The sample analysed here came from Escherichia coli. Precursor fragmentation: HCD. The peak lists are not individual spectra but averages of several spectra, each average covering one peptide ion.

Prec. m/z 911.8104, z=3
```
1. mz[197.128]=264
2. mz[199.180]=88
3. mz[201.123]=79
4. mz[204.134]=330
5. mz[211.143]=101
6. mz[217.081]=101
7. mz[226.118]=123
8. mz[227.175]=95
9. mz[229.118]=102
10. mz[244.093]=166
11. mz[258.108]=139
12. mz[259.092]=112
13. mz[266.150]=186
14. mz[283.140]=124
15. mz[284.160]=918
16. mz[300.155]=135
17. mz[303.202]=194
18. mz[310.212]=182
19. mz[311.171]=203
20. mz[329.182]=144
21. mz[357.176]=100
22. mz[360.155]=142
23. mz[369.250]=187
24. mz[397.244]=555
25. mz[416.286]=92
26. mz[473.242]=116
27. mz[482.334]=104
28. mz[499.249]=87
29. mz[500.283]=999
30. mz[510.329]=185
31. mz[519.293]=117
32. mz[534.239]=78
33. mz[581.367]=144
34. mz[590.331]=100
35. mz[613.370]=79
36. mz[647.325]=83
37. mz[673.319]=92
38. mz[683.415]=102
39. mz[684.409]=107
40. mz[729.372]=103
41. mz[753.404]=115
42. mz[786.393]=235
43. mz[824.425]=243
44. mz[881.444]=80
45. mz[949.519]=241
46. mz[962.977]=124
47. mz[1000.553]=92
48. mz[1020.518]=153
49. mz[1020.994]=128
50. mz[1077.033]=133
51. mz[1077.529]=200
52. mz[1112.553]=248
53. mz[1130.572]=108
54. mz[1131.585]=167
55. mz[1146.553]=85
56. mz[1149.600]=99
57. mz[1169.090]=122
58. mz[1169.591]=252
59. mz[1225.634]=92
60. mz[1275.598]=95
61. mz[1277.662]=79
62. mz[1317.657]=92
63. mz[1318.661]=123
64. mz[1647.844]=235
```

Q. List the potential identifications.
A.
  SPVLLALDYNPTGDKEAPVYACLVGK - almost certain, 99%

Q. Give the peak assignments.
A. [(284.160, "b3"), (397.244, "b4"), (204.134, "y2"), (197.128, "internal PV"), (1169.591, "y22 2+ M+1"), (1112.553, "y21 2+"), (824.425, "y16 2+"), (949.519, "y9"), (1647.844, "y16"), (311.171, "internal KEA-H2O"), (1077.529, "y20 2+ M+1"), (303.202, "y3"), (369.250, "a4"), (266.150, "b3-H2O"), (510.329, "b5"), (310.212, "internal PVL"), (1131.585, "y11-H2O"), (329.182, "internal KEA"), (581.367, "b6"), (300.155, "internal ALD"), (1077.033, "y20 2+"), (962.977, "y18 2+"), (1169.090, "y22 2+"), (519.293, "y5"), (753.404, "y7"), (482.334, "a5"), (229.118, "internal LD"), (590.331, "y6"), (1149.600, "y11"), (227.175, "internal LL"), (1225.634, "y23 2+"), (416.286, "y4"), (199.180, "internal LL-CO"), (499.249, "internal PTGDK"), (647.325, "internal PVYACL"), (881.444, "y17 2+"), (201.123, "internal LD-CO"), (534.239, "internal PVYAC")]

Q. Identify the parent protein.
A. Peptidase B (pepB, P37095), residues 170 to 195.

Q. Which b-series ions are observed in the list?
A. b3, b4, b5 and b6.

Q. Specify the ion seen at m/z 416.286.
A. Peak at m/z 416.286, assigned y4: the last 4 residues (LVGK), charge 1+.